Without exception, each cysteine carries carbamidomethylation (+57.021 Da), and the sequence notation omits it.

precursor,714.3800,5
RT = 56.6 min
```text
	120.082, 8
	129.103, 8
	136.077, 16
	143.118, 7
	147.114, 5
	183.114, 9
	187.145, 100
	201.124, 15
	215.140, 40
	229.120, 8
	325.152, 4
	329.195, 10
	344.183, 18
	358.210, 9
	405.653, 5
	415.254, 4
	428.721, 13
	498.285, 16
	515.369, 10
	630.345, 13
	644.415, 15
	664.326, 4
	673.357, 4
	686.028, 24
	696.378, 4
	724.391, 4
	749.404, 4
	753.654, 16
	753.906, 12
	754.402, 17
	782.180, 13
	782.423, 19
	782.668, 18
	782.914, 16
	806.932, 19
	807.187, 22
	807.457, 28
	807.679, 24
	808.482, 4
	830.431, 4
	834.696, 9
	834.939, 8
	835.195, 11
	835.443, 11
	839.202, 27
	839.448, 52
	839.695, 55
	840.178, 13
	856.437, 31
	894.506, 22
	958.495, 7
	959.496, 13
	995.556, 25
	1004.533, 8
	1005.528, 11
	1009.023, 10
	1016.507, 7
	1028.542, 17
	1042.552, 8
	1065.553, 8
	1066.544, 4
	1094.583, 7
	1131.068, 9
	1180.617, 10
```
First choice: TLEVNPMTGEVRLRKQVDFEMVTSYEVRIK
Confidence: 0.90
Modified residues: none; Molecular formula: C156H259N43O48S2; Calculated mass: 3566.8589 Da; Explained intensity: 31%; Backbone bonds with an ion: 9 of 29; From protein: Protocadherin beta-16 (PCDHB16, Q9NRJ7); Taxon: Homo sapiens; Observed mass: 3566.864 Da
Identified fragments: a2 at 187.145, b2 at 215.140, y8 at 995.556, y7 at 894.506, b3 at 344.183, y8(2+) at 498.285, immonium Y at 136.077, y5 at 644.415, y4 at 515.369, y25(3+) at 1004.533, y1-18 at 129.103, y26(3+) at 1042.552, immonium F at 120.082, y1 at 147.114

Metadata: The sample originates from Homo sapiens. Enzyme used for proteolysis: trypsin. The data were collected using HCD fragmentation.